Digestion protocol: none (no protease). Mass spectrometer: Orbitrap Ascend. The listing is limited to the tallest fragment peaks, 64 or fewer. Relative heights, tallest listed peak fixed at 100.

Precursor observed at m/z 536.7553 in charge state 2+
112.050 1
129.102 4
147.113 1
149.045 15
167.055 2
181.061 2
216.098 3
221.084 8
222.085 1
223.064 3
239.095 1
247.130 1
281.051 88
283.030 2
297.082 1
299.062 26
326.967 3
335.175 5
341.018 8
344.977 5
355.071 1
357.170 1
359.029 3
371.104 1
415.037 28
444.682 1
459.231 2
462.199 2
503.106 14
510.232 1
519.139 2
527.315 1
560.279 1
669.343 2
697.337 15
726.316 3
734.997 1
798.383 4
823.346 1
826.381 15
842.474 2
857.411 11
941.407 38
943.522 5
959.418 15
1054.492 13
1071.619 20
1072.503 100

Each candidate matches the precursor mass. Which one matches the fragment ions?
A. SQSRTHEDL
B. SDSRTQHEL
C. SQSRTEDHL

Answer A: SQSRTHEDL. Matched ions (b and y): 8 for A, 1 for B and 5 for C.

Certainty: 99%
Assignments:
247.130,y2
857.411,y7
216.098,b2
459.231,b4
560.279,b5
697.337,b6
826.381,b7
941.407,b8
462.199,b8-H2O^2
669.343,a6
798.383,a7
1072.503,parent